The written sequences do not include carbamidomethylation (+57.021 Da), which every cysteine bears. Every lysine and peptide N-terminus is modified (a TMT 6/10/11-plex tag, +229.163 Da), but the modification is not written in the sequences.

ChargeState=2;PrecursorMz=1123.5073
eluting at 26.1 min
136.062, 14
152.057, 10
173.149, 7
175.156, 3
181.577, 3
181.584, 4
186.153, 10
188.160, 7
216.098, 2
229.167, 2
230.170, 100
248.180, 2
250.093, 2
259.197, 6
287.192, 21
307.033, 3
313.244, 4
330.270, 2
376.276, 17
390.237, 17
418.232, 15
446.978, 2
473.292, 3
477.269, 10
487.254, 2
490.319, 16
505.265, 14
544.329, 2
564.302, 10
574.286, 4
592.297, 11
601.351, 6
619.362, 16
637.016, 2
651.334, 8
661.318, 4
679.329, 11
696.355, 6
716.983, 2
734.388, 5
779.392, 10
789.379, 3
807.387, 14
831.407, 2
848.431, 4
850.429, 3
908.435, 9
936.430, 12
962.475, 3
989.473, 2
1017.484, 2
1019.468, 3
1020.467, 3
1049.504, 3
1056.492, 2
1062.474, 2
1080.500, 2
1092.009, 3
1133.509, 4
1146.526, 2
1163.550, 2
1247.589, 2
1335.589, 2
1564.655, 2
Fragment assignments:
m/z 376.276: y1
m/z 490.319: y2
m/z 619.362: y3
m/z 734.388: y4
m/z 848.431: y5
m/z 962.475: y6
m/z 1049.504: y7
m/z 1163.550: y8
m/z 287.192: b1
m/z 418.232: b2
m/z 505.265: b3
m/z 592.297: b4
m/z 679.329: b5
m/z 807.387: b6
m/z 936.430: b7
m/z 473.292: y2-NH3
m/z 601.351: y3-H2O
m/z 831.407: y5-NH3
m/z 1146.526: y8-NH3
m/z 487.254: b3-H2O
m/z 574.286: b4-H2O
m/z 661.318: b5-H2O
m/z 789.379: b6-H2O
m/z 1019.468: b8-CH4SO
m/z 1133.509: b9-CH4SO
m/z 259.197: a1
m/z 390.237: a2
m/z 477.269: a3
m/z 564.302: a4
m/z 651.334: a5
m/z 779.392: a6
m/z 908.435: a7
m/z 216.098: internal SQ
m/z 230.170: whole tag
m/z 1020.467: b8-CH4SO iso1
Interpretation: GMSSSQEM[Oxidation]NSNNDENK - confident
Modifications: oxidation on M8 | Molecular formula: C81[13C]8H146N24[15N]2O37S2 | Theoretical neutral mass: 2244.9993 Da | Bond coverage: 15 of 15 | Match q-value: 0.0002 | Protein: Surface protein P113 (P113, Q8ILP3) | Residues: 249-264 | Taxon: Plasmodium falciparum | Neutral mass: 2245.000 Da

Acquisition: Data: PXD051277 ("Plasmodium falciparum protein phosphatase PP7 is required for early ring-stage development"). Species: Plasmodium falciparum 3D7. The sample: strain: 3D7 DiCre PP7-HA:loxP; material: schizonts (saponin-lysed parasite pellet); medium: RPMI 1640 with Albumax II in human erythrocytes; extract: SMOAC phosphopeptide enrichment, basic reversed-phase fractionation; tmt channels: vehicle (DMSO) vs rapamycin-induced PP7 disruption, 5 each; fraction: fraction 4. Protease for the digest: trypsin. Spectra were acquired by HCD fragmentation; the instrument was Orbitrap Eclipse.